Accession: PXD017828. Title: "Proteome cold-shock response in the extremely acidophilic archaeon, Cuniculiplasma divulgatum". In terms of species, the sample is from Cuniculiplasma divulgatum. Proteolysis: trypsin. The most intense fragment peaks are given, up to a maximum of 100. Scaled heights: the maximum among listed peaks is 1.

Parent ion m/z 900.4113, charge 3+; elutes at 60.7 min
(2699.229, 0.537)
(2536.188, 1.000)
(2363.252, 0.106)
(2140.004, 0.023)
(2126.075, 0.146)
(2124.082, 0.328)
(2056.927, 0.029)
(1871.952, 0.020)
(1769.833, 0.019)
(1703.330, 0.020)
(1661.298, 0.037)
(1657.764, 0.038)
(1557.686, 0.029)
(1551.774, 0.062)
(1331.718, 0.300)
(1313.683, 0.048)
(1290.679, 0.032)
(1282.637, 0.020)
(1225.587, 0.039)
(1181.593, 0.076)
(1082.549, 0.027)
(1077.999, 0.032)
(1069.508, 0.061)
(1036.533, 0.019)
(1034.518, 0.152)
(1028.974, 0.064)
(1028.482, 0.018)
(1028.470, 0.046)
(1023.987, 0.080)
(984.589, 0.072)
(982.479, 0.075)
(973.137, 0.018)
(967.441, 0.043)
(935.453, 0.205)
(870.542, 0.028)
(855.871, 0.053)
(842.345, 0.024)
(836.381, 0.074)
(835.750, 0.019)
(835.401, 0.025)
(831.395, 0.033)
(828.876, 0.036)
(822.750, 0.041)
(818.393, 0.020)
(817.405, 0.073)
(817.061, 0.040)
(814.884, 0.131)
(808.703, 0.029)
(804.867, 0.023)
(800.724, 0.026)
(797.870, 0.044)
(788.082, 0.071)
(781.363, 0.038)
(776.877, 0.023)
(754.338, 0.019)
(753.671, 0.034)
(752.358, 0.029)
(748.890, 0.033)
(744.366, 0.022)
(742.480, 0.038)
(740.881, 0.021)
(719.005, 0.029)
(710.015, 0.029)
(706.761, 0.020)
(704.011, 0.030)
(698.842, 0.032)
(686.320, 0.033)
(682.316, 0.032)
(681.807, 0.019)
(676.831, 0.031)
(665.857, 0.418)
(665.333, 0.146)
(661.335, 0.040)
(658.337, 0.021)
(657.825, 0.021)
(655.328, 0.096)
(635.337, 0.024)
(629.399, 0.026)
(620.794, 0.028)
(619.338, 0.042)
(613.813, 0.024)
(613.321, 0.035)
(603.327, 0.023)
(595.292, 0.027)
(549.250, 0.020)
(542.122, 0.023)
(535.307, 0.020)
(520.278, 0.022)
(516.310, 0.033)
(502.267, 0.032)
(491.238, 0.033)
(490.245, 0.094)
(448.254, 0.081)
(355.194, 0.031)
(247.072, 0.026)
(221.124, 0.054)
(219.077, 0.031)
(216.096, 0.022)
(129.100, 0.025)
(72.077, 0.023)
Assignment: DMINAVGNDIVANDHGAMVHEDFSK
Conf.: 0.90
Theoretical neutral mass: 2698.2115 Da | Error: +0.2 ppm | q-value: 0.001 | From protein: Translation initiation factor 6 (eif6, A0A1N5WRX5) | Taxon: Cuniculiplasma divulgatum
Annotated peaks:
219.08 → a2
247.07 → b2
781.36 → b15-H2O++
818.39 → y23+++
828.88 → y15++
1028.47 → y19++
1028.97 → b20-H2O++
1078.00 → y20++
1557.69 → y14
1769.83 → y16
2056.93 → b20-H2O
2699.23 → parent